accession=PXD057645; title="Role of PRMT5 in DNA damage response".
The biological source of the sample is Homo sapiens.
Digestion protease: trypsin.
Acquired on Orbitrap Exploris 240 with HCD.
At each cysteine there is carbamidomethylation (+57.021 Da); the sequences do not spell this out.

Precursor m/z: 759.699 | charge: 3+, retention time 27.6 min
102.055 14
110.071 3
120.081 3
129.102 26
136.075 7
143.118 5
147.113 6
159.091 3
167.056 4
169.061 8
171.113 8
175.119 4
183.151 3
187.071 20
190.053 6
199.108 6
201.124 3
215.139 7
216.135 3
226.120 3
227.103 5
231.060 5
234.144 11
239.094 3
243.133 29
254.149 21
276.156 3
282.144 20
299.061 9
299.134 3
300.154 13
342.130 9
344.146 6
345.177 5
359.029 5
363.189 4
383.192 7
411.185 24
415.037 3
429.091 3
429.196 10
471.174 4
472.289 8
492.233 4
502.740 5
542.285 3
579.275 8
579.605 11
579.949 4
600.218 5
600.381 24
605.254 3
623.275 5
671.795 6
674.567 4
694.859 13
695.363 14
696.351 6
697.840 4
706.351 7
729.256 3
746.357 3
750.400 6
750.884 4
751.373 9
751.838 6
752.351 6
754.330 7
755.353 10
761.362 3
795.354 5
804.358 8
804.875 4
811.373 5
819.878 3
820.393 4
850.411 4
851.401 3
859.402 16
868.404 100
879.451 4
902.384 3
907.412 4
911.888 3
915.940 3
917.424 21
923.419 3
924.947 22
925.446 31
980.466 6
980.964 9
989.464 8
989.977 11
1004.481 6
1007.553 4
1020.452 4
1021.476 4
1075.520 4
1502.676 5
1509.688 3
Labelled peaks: 147.113 = y1, 234.144 = y2, 363.189 = y3, 492.233 = y4, 623.275 = y5, 751.373 = y6, 879.451 = y7, 1007.553 = y8, 697.840 = y11²⁺, 1509.688 = y12, 755.353 = y12²⁺, 819.878 = y13²⁺, 868.404 = y14²⁺, 924.947 = y15²⁺, 989.464 = y16²⁺, 187.071 = b2, 300.154 = b3, 429.196 = b4, 542.285 = b5, 129.102 = y1-H2O, 216.135 = y2-H2O, 345.177 = y3-H2O, 605.254 = y5-H2O, 746.357 = y12-H2O²⁺, 811.373 = y13-NH3²⁺, 859.402 = y14-H2O²⁺, 915.940 = y15-H2O²⁺, 980.466 = y16-H2O²⁺, 980.964 = y16-NH3²⁺, 169.061 = b2-H2O, 282.144 = b3-H2O, 411.185 = b4-H2O, 102.055 = a1, 143.118 = int GL-CO, 171.113 = int GL, 199.108 = int PE-CO, 215.139 = int LE-CO, 227.103 = int PE, 243.133 = int LE, 342.130 = int PED, 471.174 = int PEDE, 729.256 = int PEDEEE, 925.446 = y15²⁺ 13C
Proposed sequence: EGLELPEDEEEKKKMEESK [0.99]
PTMs: none
Monoisotopic mass: 2276.0730 Da
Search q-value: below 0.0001
Residues whose order the peaks leave open: E1-G2